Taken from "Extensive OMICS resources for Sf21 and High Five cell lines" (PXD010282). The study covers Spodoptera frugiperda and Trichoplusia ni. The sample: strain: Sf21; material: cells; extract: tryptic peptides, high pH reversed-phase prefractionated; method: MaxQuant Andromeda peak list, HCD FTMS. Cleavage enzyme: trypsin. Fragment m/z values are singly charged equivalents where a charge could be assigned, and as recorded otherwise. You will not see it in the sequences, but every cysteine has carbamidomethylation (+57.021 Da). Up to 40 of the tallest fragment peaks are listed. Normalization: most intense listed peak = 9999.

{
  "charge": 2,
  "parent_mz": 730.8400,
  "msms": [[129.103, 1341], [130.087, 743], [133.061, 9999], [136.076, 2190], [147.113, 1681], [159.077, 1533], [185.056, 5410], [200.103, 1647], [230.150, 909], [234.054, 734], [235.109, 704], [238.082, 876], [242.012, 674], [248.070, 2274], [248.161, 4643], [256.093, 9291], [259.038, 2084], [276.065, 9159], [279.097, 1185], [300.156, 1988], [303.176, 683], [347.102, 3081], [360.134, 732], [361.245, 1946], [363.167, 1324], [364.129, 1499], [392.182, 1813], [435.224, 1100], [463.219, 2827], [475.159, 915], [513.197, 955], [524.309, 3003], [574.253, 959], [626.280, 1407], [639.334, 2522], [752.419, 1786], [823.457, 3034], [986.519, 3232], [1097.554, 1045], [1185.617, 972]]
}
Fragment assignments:
  147.113 y1
  248.161 y2
  361.245 y3
  524.309 y4
  639.334 y5
  752.419 y6
  823.457 y7
  986.519 y8
  1185.617 y10
  276.065 b2
  347.102 b3
  475.159 b4
  129.103 y1-H2O
  130.087 y1-NH3
  230.150 y2-H2O
  1097.554 y9-NH3
  248.070 a2
  200.103 AQ internal
  235.109 YA internal
  279.097 DY internal
  300.156 AID internal
  360.134 CAQ internal
  363.167 AQY internal
  392.182 IDY internal
  463.219 YAID internal
  136.076 immonium Y
Proposed sequence: DCAQYAIDYITK
Assignment confidence: almost certain
Formula: C64H97N15O22S
Precursor error: +0.1 ppm
Cleavages seen: 10 of 11